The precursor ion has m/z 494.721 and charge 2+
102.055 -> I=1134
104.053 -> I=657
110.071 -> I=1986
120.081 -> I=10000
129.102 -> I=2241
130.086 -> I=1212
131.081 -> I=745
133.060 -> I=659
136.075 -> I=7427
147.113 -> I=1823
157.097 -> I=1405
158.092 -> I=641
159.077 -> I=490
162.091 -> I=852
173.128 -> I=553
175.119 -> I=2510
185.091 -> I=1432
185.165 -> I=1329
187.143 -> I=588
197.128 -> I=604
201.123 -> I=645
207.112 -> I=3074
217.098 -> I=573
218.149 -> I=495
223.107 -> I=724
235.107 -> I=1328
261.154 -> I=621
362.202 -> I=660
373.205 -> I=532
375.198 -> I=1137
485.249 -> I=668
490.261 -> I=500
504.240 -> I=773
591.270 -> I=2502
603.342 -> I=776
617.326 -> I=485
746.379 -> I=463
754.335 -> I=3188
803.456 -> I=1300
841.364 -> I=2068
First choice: FSYSEAER
Assignment confidence: 0.99
Chemical formula: C43H61N11O16
Calculated mass: 987.4298 Da
Bond coverage: 6 of 7
Protein: Long-chain fatty acid transport protein 3 (SLC27A3, Q5K4L6)
Organism: Homo sapiens
Neutral mass: 987.427 Da
Order taken from the database: A6-E7
Explained peaks:
102.055  imm E
120.081  imm F
136.075  imm Y
158.092  y1-NH3
175.119  y1
207.112  a2
217.098  b2-H2O
235.107  b2
375.198  y3
504.240  y4
591.270  y5
754.335  y6
841.364  y7
Apparently also in the isolation window: SPSLLQSGAK (2+, m/z 494.28): y1 147.113, b2 185.091, y2 218.149, y4 362.202, y5 490.261, y6 603.342, y8 803.456

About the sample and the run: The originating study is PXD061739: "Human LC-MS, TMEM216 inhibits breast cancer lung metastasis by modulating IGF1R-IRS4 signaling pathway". Source organism: Homo sapiens. Sample conditions: strain: 293FT; material: cells; genotype: Flag-TMEM216 expression; treatment: Flag pull-down, bait TMEM216; extract: anti-Flag affinity eluate, SDS-PAGE gel band. The proteins had been digested by trypsin. MS instrument: Q Exactive | fragmentation: HCD.